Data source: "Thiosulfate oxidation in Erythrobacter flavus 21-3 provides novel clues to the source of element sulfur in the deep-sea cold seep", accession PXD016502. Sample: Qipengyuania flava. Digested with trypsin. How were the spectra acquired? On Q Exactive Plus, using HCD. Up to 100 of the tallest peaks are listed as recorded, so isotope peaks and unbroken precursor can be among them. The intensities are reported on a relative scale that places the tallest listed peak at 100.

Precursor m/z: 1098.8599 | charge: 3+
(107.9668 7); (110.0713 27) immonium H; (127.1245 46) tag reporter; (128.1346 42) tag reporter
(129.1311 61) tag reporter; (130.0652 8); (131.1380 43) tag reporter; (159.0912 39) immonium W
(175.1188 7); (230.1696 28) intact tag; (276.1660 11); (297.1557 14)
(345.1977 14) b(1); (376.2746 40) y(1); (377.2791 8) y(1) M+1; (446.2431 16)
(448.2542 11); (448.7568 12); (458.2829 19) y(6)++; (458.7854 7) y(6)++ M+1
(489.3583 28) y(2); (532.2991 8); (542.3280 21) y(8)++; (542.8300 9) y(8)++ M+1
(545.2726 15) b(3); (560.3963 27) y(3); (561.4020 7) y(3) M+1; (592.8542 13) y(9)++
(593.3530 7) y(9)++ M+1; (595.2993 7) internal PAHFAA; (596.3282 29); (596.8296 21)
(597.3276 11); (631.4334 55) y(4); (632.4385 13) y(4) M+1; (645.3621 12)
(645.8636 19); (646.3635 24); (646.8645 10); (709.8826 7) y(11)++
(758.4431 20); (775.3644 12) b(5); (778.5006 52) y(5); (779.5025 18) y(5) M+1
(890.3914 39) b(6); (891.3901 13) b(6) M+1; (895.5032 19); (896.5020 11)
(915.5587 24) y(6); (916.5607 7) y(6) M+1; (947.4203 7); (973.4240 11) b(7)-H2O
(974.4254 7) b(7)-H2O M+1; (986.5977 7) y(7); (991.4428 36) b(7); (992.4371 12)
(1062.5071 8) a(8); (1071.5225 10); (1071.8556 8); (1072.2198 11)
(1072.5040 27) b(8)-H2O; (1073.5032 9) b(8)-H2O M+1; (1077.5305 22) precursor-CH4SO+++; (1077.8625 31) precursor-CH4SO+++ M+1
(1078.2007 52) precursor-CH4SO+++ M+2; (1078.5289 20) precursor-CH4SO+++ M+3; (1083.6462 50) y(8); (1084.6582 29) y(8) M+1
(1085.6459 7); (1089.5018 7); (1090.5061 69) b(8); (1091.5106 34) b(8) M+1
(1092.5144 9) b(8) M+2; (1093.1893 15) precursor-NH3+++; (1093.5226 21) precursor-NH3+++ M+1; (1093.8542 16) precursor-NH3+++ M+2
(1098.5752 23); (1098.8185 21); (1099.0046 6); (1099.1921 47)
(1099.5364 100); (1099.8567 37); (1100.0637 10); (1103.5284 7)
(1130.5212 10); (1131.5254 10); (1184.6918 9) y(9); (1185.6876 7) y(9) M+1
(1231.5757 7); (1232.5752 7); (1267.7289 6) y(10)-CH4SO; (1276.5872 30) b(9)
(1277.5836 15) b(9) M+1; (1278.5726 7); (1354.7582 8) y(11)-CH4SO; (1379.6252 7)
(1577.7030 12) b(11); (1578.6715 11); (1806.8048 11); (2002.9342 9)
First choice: [+229.1629]-DAETEDTVWWDNNASM[+15.9949]TPAHFAALK[+229.1629], secure, 99%
Modifications: a TMT 6/10/11-plex tag on the N-terminus, oxidation on M16 and a TMT 6/10/11-plex tag on K25
Molecular formula: C140[13C]8H218N34[15N]2O47S
Calculated mass: 3293.5705 Da
Precursor mass error: -3.8 ppm
Protein: Phosphoenolpyruvate carboxykinase (ATP) (pckA, A0A3T1CHC5)
Residues: 67-91
Protein's organism: Qipengyuania flava
Precursor neutral mass: 3293.558 Da